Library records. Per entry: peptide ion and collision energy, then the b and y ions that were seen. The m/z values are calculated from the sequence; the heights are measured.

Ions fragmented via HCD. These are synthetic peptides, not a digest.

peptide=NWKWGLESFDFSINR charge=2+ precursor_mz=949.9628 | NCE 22
(175.119,11.1)[y1] (289.162,9.5)[y2] (301.130,47.8)[b2]
(429.224,19.5)[b3] (489.278,10.2)[y4] (615.304,39.9)[b4]
(636.346,46.7)[y5] (672.325,10.3)[b5] (785.409,15.7)[b6]
(799.902,100.0)[y13^2] (892.941,14.4)[y14^2] (898.442,19.7)[y7]
(914.452,18.8)[b7] (985.474,38.8)[y8] (1114.516,38.8)[y9]
(1227.600,16.6)[y10] (1263.579,21.8)[b10] (1284.622,82.7)[y11]
(1470.701,95.3)[y12]

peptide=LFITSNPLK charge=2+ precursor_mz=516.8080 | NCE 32
(147.113,4.4)[y1] (260.197,1.6)[y2] (261.160,53.1)[b2]
(330.190,0.2)[y6^2] (357.250,31.9)[y3] (374.244,1.8)[b3]
(386.732,1.4)[y7^2] (460.266,0.7)[y8^2] (471.293,5.7)[y4]
(475.292,0.9)[b4] (558.325,16.9)[y5] (659.372,64.7)[y6]
(676.366,0.5)[b6] (772.456,100.0)[y7] (919.525,18.6)[y8]

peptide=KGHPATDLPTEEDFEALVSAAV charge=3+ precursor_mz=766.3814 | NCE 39
(118.086,56.3)[y1] (186.124,7.7)[b2] (189.123,74.9)[y2]
(260.160,3.8)[y3] (323.183,41.4)[b3] (354.177,9.3)[b7^2]
(410.719,14.1)[b8^2] (420.235,6.8)[b4] (459.246,10.8)[b9^2]
(491.272,11.5)[b5] (574.291,21.4)[b11^2] (592.320,7.3)[b6]
(638.812,15.7)[b12^2] (696.326,100.0)[b13^2] (707.347,44.7)[b7]
(769.860,34.3)[b14^2] (820.431,91.0)[b8] (834.381,78.7)[b15^2]
(869.900,55.6)[b16^2] (926.442,9.2)[b17^2] (1018.532,9.9)[b10]
(1147.574,13.1)[b11] (1276.617,6.4)[b12] (1391.644,10.6)[b13]